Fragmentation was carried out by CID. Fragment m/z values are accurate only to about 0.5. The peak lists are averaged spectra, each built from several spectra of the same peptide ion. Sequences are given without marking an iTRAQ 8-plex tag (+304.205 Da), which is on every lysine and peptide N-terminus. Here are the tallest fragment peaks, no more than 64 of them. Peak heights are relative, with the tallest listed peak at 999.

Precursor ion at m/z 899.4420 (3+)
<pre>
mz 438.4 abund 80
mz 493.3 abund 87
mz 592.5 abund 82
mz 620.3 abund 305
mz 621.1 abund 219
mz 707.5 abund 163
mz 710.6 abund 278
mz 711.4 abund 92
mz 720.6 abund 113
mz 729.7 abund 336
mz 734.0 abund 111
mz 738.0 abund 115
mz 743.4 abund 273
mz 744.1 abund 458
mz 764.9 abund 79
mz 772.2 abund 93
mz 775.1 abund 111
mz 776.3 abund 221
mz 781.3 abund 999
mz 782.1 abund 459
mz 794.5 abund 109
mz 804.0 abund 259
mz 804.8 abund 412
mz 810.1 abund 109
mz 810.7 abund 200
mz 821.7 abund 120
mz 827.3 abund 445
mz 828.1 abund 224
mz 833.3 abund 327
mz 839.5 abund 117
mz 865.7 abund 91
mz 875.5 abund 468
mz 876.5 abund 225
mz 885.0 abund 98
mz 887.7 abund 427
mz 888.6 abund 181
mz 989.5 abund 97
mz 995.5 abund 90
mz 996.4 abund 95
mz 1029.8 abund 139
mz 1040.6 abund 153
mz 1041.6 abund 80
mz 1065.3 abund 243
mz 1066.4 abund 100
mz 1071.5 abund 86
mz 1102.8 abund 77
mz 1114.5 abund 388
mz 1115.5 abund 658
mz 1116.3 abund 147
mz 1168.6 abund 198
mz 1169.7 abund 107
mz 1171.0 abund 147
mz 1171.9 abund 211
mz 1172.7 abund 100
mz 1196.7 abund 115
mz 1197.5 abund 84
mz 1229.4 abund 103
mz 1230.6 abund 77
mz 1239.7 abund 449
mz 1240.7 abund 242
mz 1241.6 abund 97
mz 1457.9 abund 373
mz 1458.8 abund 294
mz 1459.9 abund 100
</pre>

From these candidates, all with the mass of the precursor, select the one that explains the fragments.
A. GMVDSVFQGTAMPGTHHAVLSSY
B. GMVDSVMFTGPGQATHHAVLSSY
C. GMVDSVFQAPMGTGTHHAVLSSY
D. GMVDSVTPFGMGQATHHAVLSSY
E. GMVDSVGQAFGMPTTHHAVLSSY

Chosen: C (GMVDSVFQAPMGTGTHHAVLSSY).

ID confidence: 99%
Interpreted peaks:
| m/z | ion |
|---|---|
| 1071.5 | y10 |
| 1457.9 | y14 |
| 729.7 | y14^2 |
| 764.9 | y15^2 +A |
| 995.5 | y19^2 |
| 1102.8 | y21^2 +VD |
| 493.3 | b2 +GM |
| 592.5 | b3 +V |
| 707.5 | b4 +D |
| 794.5 | b5 +S |
| 1040.6 | b7 +VF |
| 1168.6 | b8 +Q |
| 1239.7 | b9 +A |
| 1029.8 | b17^2 |
| 1065.3 | b18^2 +A |
| 710.6 | b18^3 |
| 1114.5 | b19^2 +V |
| 781.3 | b20^3 +L |
| 839.5 | b22^3 +SS |
| 720.6 | y14-18^2 |
| 875.5 | b6-18 |
| 776.3 | y7 or b5-18 |
| 876.5 | b6-18 isotope |
| 1041.6 | b7 isotope |
| 1169.7 | b8 isotope |
| 1240.7 | b9 isotope |
| 1458.8 | y14 isotope |